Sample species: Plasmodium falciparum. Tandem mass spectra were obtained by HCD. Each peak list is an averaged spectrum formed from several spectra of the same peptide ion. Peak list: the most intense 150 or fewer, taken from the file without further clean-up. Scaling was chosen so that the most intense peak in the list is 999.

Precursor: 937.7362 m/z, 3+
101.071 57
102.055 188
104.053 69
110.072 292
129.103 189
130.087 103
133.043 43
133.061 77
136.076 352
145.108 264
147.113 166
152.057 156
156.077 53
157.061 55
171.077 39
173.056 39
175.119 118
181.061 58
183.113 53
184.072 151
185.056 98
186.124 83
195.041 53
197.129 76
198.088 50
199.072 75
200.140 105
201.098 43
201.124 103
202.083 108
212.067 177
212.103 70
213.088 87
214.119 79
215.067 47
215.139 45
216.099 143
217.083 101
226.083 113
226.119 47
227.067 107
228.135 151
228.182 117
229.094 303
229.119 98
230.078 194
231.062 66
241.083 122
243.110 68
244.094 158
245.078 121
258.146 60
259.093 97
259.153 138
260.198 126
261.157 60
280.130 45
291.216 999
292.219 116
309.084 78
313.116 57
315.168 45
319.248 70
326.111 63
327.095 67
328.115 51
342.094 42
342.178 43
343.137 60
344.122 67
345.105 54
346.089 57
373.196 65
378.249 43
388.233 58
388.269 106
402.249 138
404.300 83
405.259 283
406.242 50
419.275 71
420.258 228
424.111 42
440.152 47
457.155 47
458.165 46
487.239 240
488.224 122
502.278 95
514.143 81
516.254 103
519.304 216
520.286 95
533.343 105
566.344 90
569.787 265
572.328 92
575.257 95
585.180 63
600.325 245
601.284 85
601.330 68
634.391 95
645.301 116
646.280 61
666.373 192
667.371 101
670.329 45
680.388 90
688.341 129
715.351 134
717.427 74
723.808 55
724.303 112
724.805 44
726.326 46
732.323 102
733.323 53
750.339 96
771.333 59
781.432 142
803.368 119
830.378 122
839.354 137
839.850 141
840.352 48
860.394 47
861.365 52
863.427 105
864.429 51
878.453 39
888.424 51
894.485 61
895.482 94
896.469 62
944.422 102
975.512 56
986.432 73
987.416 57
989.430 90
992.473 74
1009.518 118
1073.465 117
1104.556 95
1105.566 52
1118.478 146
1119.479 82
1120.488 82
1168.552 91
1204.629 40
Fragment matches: y1 at 291.216; y2 at 420.258; y3 at 533.343; y4 at 634.391; y5 at 781.432; y8 at 1168.552; b1 at 259.153; b3 at 516.254; b4 at 645.301; y2-H2O at 402.249; y5-CH4SO at 717.427; y7-CH4SO at 975.512; y8-CH4SO at 1104.556; b6-H3PO4 at 771.333; b8-H3PO4 at 986.432; immonium Q at 101.071; immonium E at 102.055; immonium M at 104.053; immonium C(cam) at 133.043; intact tag at 145.108; y1 isotope at 292.219; y8-CH4SO isotope at 1105.566
Best candidate: (itraq4)-NQEEGS(ph)TNC(cam)SNVVEEEM(ox)TLEK(itraq4) - 0.65; or (itraq4)-NQEEGST(ph)NC(cam)SNVVEEEM(ox)TLEK(itraq4) - 0.25; or (itraq4)-NQEEGSTNC(cam)S(ph)NVVEEEM(ox)TLEK(itraq4) - 0.10